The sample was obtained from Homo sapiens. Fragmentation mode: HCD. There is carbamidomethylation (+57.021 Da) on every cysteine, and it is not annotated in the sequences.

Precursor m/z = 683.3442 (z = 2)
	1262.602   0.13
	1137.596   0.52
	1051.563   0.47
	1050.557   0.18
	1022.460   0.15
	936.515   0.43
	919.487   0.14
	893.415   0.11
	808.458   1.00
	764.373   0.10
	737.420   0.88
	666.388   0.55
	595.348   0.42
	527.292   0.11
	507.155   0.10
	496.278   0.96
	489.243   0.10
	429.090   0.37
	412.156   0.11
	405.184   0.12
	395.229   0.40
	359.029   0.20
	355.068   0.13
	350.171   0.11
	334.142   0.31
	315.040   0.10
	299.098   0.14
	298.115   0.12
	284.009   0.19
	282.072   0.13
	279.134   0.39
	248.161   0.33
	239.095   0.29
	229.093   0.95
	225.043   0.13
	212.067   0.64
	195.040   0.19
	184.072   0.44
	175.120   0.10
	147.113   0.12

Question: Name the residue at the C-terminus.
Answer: K (lysine).

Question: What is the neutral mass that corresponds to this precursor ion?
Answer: Multiplying (m/z − 1.00728) by 2 gives a neutral mass of 1364.674 Da.

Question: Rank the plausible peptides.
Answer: NNSNQAAAVTFTK
Chance of being right: 99%

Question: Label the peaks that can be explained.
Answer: 147.113 = y1, 212.067 = b2-NH3, 229.093 = b2, 248.161 = y2, 298.115 = b3-H2O, 299.098 = b3-NH3, 350.171 = int. TFT, 395.229 = y3, 412.156 = b4-H2O, 496.278 = y4, 595.348 = y5, 666.388 = y6, 737.420 = y7, 808.458 = y8, 919.487 = y9-NH3, 936.515 = y9, 1050.557 = y10, 1137.596 = y11